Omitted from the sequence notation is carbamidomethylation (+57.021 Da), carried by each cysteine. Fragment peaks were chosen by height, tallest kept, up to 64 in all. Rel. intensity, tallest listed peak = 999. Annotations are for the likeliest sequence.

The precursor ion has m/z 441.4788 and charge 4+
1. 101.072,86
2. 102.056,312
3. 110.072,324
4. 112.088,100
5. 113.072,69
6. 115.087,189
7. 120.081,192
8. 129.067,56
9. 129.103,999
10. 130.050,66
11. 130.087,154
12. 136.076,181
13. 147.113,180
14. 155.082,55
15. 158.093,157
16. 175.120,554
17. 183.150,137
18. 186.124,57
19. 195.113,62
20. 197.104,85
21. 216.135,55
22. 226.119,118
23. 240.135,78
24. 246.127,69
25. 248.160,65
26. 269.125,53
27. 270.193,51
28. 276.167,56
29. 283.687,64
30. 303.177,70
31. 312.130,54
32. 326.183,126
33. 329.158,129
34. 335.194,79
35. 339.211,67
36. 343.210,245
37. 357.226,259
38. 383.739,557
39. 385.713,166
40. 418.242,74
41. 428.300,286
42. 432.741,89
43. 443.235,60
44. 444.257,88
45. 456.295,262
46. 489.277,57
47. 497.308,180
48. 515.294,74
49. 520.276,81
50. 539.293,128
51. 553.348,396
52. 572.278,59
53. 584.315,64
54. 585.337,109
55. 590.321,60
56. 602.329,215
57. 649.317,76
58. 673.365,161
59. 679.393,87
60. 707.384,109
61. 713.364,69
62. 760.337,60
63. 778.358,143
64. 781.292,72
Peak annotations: y1 +K 147.113, y2 +T 248.160, y3 +S 335.194, y6 +GGA 520.276, y7 +E 649.317, y8 +E 778.358, b2 +RI 270.193, b3 +S 357.226, b4 +V 456.295, b5 +E 585.337, b7^2+ +NA 385.713, y1-18 129.103, y1-17 130.087, b3-18 339.211, a4 428.300, imm. E 102.056, imm. R-17 112.088
Best hit: RISVENASKEEGGASTK
How sure: 99%
Other possibilities: nothing close
Chemical formula: C71H123N23O29
Precursor mass error: +0.2 ppm
Share of listed intensity explained: 36%
Bond coverage: 11 of 16
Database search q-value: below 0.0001
Protein match: rRNA 2'-O-methyltransferase fibrillarin (nop-1, Q9HE26)
Residues: 117-133
Organism: Neurospora crassa
Measured neutral mass: 1761.886 Da
Residues the ladder does not order: R1-I2, N6-A7, S8-K9, G12-A14

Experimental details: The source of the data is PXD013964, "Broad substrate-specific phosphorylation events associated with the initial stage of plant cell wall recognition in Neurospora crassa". Species of origin: Neurospora crassa. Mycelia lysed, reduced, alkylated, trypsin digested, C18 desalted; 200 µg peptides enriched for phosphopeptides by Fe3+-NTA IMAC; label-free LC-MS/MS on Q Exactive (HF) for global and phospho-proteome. Sample details: strain: FGSC 2489; genotype: wild type; medium: Vogel's salts, pre-grown on 2% sucrose; treatment: cellobiose; dose: 0.5%; time: 2 minute. Proteolytic enzyme: trypsin.